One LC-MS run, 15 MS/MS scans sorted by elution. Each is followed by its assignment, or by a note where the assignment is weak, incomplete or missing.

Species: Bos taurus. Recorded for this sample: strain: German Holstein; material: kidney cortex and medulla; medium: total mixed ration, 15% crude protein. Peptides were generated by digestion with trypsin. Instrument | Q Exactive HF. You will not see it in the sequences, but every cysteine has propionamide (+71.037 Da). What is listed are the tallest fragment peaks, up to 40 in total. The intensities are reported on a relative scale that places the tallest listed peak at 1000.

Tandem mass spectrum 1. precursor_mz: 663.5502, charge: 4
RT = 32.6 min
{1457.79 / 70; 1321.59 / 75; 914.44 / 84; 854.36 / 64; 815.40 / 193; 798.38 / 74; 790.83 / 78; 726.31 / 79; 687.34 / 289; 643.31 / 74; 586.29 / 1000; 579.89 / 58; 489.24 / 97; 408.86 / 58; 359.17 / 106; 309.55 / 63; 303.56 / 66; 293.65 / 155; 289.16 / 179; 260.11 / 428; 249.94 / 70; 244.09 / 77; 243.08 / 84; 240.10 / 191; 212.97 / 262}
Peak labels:
243.08,b2-NH3
244.09,internal DQ
260.11,b2
289.16,y2
293.65,y5 2+
359.17,b3
489.24,y4
586.29,y5
687.34,y6
726.31,b12 2+
798.38,y7-NH3
815.40,y7
854.36,b14 2+
Peptide: MQVDQEEPHVEEQQQQTPAENR with an M+1 precursor
Match probability: 85%
Could also be: other (confidence 15%)
Chemical formula: C107H168N34O43S
Share of listed intensity explained: 71%
Order not fixed by the main ion series: M1-Q2, D4-E12, A19-E20, N21-R22

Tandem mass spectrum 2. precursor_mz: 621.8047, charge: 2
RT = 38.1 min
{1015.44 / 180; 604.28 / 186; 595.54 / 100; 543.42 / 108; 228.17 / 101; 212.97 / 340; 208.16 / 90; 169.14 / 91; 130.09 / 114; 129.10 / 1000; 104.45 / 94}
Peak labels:
1015.44,y8
Peptide: KPDNYM[+15.9949]TLSR with an M+2 precursor
Match probability: 60%
Could also be: other (confidence 40%)

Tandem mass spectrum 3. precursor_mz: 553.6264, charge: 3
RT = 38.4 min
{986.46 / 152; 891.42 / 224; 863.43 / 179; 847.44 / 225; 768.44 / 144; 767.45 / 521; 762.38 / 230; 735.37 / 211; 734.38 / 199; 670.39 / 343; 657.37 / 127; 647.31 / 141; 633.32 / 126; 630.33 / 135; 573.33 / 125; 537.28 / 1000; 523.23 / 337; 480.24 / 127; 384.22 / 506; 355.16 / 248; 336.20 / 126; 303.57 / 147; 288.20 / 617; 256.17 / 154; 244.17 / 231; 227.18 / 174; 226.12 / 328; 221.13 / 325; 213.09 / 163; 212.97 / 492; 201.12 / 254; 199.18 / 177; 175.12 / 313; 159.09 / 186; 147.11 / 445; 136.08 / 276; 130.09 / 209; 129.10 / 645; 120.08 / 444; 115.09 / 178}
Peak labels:
175.12,y1
288.20,y2
355.16,internal EPQ
384.22,y7 2+
537.28,b5
573.33,y5
670.39,y6
762.38,b7
767.45,y7
863.43,a8
891.42,b8
Peptide: RGPPEPQEPPAVDLR with an M+1 precursor
Match probability: 99%
Chemical formula: C72H116N22O23
Share of listed intensity explained: 38%
Order not fixed by the main ion series: R1-E5, P6-Q7, A11-D13

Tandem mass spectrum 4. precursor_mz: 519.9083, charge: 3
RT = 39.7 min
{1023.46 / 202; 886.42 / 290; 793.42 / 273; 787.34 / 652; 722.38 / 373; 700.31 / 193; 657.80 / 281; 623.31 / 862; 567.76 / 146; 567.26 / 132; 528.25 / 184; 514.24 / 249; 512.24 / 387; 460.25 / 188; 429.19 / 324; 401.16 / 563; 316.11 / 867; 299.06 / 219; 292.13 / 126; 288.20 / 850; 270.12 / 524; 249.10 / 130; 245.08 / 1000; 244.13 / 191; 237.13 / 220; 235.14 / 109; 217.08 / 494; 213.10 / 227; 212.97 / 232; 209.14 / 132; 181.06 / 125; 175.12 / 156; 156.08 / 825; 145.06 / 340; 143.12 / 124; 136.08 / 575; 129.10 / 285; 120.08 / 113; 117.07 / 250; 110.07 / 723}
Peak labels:
110.07,immonium H
117.07,a2
136.08,immonium Y
145.06,b2
156.08,y1
209.14,internal HV-CO
213.10,y2
237.13,internal HV
244.13,b3
270.12,y3
292.13,internal YQ
401.16,y4
429.19,internal YQH
512.24,y10 2+
514.24,y5
528.25,internal VYQH
567.26,y11-H2O 2+
567.76,y11-H2O 2+ M+1
657.80,y12 2+
700.31,y7
787.34,y8
1023.46,y10
Peptide: SGVYQHVSGEIMGGH
Match probability: 99%
Chemical formula: C66H100N20O22S
Share of listed intensity explained: 53%
Order not fixed by the main ion series: S1-G2, Y4-Q5, H6-V7, G9-E10

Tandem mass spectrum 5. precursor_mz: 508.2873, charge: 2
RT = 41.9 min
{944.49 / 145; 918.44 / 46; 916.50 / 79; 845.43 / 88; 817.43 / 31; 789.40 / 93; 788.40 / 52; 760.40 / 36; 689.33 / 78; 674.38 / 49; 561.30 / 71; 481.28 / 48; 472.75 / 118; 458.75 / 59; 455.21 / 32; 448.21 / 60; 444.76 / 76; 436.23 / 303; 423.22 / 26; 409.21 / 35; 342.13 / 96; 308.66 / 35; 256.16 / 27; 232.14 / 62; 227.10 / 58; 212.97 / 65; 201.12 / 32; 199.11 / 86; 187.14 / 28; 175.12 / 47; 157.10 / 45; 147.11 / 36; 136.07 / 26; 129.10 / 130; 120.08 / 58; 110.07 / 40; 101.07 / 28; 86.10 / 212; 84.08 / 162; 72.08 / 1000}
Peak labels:
72.08,immonium V
84.08,immonium K-NH3
120.08,immonium F
129.10,internal VG-CO
157.10,internal VG
175.12,y1
232.14,y2
256.16,internal VGV
436.23,y4
458.75,y9 2+
689.33,y7
788.40,y8
916.50,y9
Peptide: VKVGVN[-17.0265]GFGR
Match probability: 70%
Could also be: other (confidence 30%)

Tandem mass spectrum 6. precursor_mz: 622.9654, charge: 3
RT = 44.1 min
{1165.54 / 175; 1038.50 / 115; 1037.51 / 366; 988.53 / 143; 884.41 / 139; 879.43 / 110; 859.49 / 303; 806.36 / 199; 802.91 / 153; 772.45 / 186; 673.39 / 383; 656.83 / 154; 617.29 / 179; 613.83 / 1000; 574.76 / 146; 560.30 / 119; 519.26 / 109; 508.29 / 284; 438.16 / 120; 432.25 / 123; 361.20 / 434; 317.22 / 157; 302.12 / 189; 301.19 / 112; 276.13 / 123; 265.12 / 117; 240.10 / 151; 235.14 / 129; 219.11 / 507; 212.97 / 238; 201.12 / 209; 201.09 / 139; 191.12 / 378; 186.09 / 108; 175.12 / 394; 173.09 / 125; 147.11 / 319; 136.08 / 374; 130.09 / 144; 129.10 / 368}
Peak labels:
136.08,immonium Y
175.12,y1
191.12,a2
219.11,b2
519.26,y9 2+
879.43,y7
1037.51,y9
Peptide: FAATYFQGTTTHTYTR with an M+1 precursor
Match probability: 90%
Chemical formula: C85H120N22O26
Share of listed intensity explained: 24%
Order not fixed by the main ion series: F1-A2, A3-Q7, G8-T9, T10-T15

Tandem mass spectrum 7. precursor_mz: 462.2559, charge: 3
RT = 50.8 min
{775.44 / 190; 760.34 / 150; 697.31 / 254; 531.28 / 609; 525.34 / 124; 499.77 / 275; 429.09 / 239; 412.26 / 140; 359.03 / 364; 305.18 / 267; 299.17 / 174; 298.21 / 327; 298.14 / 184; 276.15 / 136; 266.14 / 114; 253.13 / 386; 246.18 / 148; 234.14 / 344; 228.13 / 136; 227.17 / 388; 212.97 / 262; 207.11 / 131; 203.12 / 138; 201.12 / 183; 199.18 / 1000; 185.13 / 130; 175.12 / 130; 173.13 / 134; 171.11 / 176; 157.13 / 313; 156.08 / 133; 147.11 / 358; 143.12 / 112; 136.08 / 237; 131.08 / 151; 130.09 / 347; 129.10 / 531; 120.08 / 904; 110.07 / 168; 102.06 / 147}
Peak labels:
102.06,immonium E
129.10,y1-H2O
130.09,y1-NH3
147.11,y1
199.18,a2
227.17,b2
234.14,y2
266.14,y5 2+
298.14,internal PEA
298.21,b3
299.17,internal AIN
305.18,y3
412.26,internal IAIN
525.34,b5
531.28,y5
760.34,y7
Peptide: LIAINVNDPEASK with an M+1 precursor
Match probability: 99%
Chemical formula: C60H102N16O21
Share of listed intensity explained: 49%
Order not fixed by the main ion series: I4-N5, N7-D8, P9-E10

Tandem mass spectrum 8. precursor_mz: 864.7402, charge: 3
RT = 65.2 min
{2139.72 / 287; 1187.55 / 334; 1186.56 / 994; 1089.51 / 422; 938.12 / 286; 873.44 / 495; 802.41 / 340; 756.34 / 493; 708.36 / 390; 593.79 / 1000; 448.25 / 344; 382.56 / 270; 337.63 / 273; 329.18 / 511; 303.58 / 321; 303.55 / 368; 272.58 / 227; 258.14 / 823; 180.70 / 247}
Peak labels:
258.14,b3
329.18,b4
593.79,y11 2+
802.41,y7
873.44,y8
1089.51,y10
1186.56,y11
Peptide: SGIAFPSEDLVDSSPSEANNEAVQK with an M+1 precursor
Match probability: 90%
Chemical formula: C109H171N29O44
Share of listed intensity explained: 54%
Order not fixed by the main ion series: S1-I3, F5-S14, S16-E17, N19-K25

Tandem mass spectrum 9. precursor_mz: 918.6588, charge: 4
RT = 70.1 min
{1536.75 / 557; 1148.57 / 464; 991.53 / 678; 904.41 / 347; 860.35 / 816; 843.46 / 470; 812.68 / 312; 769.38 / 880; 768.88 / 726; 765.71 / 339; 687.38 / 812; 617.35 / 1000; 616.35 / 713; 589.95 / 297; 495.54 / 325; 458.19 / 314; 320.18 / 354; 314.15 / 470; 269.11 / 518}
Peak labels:
314.15,b3
320.18,y3
860.35,b8
Peptide: NQASSEENPYGSVDLNKGENNSGFQN[+0.9840]IDDVQTSL
Match probability: 15%
Could also be: NQASSEENPYGSVDLNKGENN[+0.9840]SGFQNIDDVQTSL (confidence 10%); NQASSEENPYGSVDLNKGEN[+0.9840]NSGFQNIDDVQTSL (confidence 10%); NQASSEENPYGSVDLN[+0.9840]KGENNSGFQNIDDVQTSL (confidence 10%); other (confidence 55%)

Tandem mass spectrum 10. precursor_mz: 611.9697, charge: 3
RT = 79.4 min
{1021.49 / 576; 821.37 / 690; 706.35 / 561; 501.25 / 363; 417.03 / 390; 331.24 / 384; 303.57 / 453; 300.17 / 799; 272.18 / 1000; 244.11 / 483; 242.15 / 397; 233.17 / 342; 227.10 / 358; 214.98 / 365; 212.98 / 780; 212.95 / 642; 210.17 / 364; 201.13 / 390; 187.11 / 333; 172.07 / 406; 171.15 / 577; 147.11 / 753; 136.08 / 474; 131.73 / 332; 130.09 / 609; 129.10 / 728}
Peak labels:
129.10,y1-H2O
130.09,y1-NH3
147.11,y1
272.18,a2
300.17,b2
331.24,y3
706.35,y6
821.37,y7
1021.49,y9
Peptide: WILQPCSLDDMEALK with an M+1 precursor
Match probability: 90%
Chemical formula: C81H129N19O25S2
Share of listed intensity explained: 45%
Order not fixed by the main ion series: W1-I2, L3-C6, S7-L8, D10-E12, A13-L14

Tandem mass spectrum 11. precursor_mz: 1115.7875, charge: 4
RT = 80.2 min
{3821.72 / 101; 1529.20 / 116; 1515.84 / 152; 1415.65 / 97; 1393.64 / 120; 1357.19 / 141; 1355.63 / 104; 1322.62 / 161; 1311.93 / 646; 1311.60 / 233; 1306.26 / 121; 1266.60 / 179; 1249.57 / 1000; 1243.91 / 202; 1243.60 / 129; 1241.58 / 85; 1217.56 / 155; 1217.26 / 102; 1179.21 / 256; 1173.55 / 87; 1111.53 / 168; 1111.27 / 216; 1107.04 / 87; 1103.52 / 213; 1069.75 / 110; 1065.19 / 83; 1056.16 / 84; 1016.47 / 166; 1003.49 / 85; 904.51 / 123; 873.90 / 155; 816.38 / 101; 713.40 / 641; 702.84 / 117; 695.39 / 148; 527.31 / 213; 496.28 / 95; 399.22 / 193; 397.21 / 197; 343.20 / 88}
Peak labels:
343.20,internal VDK
397.21,y3
399.22,b4
496.28,y4
527.31,b5
695.39,b6-H2O
713.40,b6
816.38,y13 2+
873.90,y14 2+
1065.19,b27 3+
1103.52,y9
1111.27,precursor-NH3 4+
1111.53,precursor-NH3 4+ M+1
1249.57,y31 3+
1266.60,y10
1311.60,y32 3+
1311.93,y32 3+ M+1
1357.19,b23 2+
Peptide: ALVDKWPDFNTVVIRPQEQEMTDDLDHYTNTYQVYSK with an M+1 precursor
Match probability: 80%
Could also be: ALVDKWPDFN[+0.9840]TVVIRPQEQEMTDDLDHYTNTYQVYSK (confidence 5%); other (confidence 15%)
A deamidated peptide is hard to tell from a heavier isotope of the unmodified one.

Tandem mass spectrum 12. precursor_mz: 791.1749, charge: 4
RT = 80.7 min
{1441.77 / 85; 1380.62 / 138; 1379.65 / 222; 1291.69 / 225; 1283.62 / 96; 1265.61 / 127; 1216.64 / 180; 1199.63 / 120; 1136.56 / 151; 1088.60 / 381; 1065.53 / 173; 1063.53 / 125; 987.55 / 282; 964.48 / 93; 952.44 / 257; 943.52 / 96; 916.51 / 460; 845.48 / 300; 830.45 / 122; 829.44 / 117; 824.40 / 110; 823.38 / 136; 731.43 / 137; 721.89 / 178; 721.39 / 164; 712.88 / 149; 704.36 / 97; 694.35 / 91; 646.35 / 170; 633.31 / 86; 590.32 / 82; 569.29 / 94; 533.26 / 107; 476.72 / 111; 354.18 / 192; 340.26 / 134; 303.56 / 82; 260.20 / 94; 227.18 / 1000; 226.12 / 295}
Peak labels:
226.12,internal PQ
227.18,b2
260.20,y2
340.26,b3
354.18,internal PQQ
646.35,b11 2+
694.35,internal PDRDPL
712.88,y14-NH3 2+
721.39,y14 2+
721.89,y14 2+ M+1
731.43,y7
845.48,y8
916.51,y9
987.55,y10
1088.60,y11
1199.63,y12-NH3
1216.64,y12
1291.69,b11
1441.77,y14
Peptide: LLIPDRDPLEEIAENPQQTAANSAAELLK with an M+2 precursor
Match probability: 85%
Could also be: other (confidence 15%)
Chemical formula: C137H227N37O48
Share of listed intensity explained: 64%
Order not fixed by the main ion series: P4-E11, I12-N15, P16-Q17, S23-L27, L28-K29

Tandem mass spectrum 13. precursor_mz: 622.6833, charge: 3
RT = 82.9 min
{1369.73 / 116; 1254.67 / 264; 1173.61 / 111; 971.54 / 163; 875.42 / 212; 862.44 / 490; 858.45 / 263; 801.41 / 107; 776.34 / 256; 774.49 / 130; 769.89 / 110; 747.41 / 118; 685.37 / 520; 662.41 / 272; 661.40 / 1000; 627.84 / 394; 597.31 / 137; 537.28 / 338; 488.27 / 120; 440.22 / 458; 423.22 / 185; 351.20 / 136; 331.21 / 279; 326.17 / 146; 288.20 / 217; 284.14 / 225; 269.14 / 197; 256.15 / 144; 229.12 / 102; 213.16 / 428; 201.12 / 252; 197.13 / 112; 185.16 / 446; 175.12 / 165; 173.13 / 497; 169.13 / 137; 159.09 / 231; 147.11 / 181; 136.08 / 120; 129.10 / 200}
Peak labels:
136.08,immonium Y
175.12,y1
288.20,y2
331.21,y5 2+
661.40,y5
Peptide: KGFADIPTGKTSPYILR with an M+2 precursor
Match probability: 60%
Could also be: other (confidence 40%)

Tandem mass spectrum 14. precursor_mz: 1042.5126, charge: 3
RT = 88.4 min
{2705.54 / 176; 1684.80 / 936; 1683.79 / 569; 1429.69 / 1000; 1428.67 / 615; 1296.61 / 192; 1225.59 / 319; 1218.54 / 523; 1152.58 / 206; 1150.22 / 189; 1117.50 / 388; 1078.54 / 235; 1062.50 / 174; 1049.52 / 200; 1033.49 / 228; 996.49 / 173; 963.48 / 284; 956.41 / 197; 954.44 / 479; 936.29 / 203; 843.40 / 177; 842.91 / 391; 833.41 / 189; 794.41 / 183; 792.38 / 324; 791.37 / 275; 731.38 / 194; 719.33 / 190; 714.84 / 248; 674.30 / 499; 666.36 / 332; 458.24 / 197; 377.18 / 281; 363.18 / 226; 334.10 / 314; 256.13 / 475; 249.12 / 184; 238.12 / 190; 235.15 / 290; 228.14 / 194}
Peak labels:
235.15,a2
238.12,internal PGT-H2O
256.13,internal PGT
363.18,y3
377.18,b3
458.24,internal VNIM
714.84,y12 2+
791.37,y7
792.38,y7 M+1
833.41,y15-H2O 2+
954.44,y8
1078.54,b9
1117.50,y9
1218.54,y10
1225.59,b10
1428.67,y12
1683.79,y15
1684.80,y15 M+1
Peptide: YVNIMNMLVFTLPGTPITYYGEEIGMR with an M+3 precursor
Match probability: 55%
Could also be: YVNIMN[+0.9840]MLVFTLPGTPITYYGEEIGMR with an M+2 precursor (confidence 30%)
A deamidated peptide is hard to tell from a heavier isotope of the unmodified one.

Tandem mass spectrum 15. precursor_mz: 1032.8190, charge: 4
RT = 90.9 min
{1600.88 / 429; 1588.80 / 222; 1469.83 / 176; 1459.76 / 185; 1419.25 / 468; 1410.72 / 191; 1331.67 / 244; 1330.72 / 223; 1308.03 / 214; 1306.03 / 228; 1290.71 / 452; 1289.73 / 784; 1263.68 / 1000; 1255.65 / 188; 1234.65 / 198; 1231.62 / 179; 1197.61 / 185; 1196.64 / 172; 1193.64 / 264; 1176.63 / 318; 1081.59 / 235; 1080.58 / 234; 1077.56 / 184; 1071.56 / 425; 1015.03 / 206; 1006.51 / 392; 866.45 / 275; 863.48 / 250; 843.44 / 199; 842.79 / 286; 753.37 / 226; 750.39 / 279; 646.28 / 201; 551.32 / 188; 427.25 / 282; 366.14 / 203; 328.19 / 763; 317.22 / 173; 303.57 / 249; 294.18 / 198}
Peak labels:
317.22,y3
328.19,b3
427.25,b4
551.32,y5
753.37,y7
842.79,y23 3+
866.45,y8
1006.51,y18-NH3 2+
1015.03,y18 2+
1071.56,y19 2+
1080.58,y10
1081.59,y10 M+1
1176.63,b10
1263.68,y23 2+
1289.73,b11
1330.72,y12
1410.72,y26-NH3 2+
1419.25,y26 2+
1459.76,y13
1469.83,b13-H2O
1588.80,y14
1600.88,b14
Peptide: VLDVLWELAHLPTLPSSLIQQALEEHLTILSDAYAVK with an M+2 precursor
Match probability: 90%
Chemical formula: C191H305N45O56
Share of listed intensity explained: 65%
Order not fixed by the main ion series: V1-D3, L5-H10, P12-L14, P15-L18, Q20-L23, H26-L27, T28-I29, S31-D32, A33-Y34, A35-K37